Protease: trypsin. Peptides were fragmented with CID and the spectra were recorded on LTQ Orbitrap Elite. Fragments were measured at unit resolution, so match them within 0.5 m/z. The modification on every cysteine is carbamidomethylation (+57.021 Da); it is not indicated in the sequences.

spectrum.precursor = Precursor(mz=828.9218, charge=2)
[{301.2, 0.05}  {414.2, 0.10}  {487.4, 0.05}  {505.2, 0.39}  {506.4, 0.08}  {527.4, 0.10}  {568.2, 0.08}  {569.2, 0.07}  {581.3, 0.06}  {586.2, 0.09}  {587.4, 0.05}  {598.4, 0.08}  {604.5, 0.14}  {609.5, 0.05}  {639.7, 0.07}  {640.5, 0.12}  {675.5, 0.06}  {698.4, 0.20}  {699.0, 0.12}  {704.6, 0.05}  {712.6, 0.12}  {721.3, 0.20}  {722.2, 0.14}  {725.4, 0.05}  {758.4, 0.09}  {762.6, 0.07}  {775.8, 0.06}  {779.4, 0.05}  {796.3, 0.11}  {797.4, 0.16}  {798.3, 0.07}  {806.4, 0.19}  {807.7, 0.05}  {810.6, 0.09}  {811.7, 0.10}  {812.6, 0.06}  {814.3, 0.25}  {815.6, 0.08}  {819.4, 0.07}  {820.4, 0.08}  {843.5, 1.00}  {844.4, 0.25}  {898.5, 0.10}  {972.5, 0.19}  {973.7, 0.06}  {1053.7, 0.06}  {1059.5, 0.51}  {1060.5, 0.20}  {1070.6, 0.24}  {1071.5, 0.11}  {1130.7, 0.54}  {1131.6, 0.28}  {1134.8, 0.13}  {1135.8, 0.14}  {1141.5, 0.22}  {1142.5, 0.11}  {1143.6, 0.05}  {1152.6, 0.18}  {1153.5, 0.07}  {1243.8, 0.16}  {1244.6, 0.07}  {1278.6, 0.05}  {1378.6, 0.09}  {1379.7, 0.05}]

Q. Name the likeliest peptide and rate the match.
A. LDGQIASEPAAVSWGR
Confidence: confident, 99%

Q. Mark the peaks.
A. b4 at 414.2 | y4 at 505.2 | y4 iso1 at 506.4 | b5 at 527.4 | b6-NH3 at 581.3 | y5-H2O at 586.2 | b6 at 598.4 | y5 at 604.5 | y6 at 675.5 | b8-H2O at 796.3 | b8-NH3 at 797.4 | b8-NH3 iso1 at 798.3 | b8 at 814.3 | y8 at 843.5 | y8 iso1 at 844.4 | y9 at 972.5 | b11 at 1053.7 | y10 at 1059.5 | y10 iso1 at 1060.5 | y11 at 1130.7 | y11 iso1 at 1131.6 | b12 at 1152.6 | b12 iso1 at 1153.5 | y12 at 1243.8 | y12 iso1 at 1244.6